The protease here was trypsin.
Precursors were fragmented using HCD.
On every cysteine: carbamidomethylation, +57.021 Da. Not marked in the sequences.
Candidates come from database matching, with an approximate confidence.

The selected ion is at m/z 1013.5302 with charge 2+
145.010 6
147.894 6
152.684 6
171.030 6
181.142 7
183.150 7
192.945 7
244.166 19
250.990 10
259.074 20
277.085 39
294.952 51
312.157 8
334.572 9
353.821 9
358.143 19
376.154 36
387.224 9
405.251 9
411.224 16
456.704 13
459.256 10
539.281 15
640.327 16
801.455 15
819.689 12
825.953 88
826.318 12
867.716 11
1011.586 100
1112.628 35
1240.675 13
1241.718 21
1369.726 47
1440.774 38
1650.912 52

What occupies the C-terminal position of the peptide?
Lysine [K].

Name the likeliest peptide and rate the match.
EM[Oxidation]VPLAEQTPLTLQSQPK
Confidence in the match: 0.99
Other candidates: none found

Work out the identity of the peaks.
ion	m/z
y2	244.166
b2-H2O	259.074
b2	277.085
b3-CH4SO	312.157
b3-H2O	358.143
b3	376.154
int PLAE	411.224
y4	459.256
int PLAEQ	539.281
int PLAEQT	640.327
y7	801.455
y15++	825.953
y9	1011.586
y10	1112.628
y11	1240.675
y12	1369.726
y13	1440.774
y15	1650.912

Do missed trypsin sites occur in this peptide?
Missed sites: 0.